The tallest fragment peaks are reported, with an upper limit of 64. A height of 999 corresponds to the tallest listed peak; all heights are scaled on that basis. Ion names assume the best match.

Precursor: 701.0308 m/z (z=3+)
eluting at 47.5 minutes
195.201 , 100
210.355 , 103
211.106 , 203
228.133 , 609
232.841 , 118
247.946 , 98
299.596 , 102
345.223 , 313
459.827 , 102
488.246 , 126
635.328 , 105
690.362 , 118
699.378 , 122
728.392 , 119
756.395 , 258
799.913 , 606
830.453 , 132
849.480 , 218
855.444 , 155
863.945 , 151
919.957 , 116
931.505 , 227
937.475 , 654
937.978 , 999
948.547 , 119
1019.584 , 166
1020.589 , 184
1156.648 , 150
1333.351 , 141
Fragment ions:
mz,ion
345.223,y3 +GLR
849.480,y7
948.547,y8 +V
1019.584,y9 +A
1156.648,y10 +H
699.378,y13(2+) +PGS
756.395,y15(2+) +GG
799.913,y16(2+) +S
863.945,y17(2+) +Q
937.475,y18(2+) +F
228.133,b2 +VQ
211.106,b2-NH3
937.978,y18(2+) M+1
1020.589,y9 M+1
Candidates:
- VQFQSGGPGSHAVYLLDGLR (0.99)
Chemical formula: C94H145N27O28
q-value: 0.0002
Order not shown by the fragments: V1-Q2, P8-S10, Y14-D17, G18-R20

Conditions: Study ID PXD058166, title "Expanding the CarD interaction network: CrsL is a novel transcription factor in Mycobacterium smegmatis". The sample is from Mycolicibacterium smegmatis. Protein cleavage by trypsin. Spectra were recorded on Orbitrap Fusion Lumos using HCD fragmentation.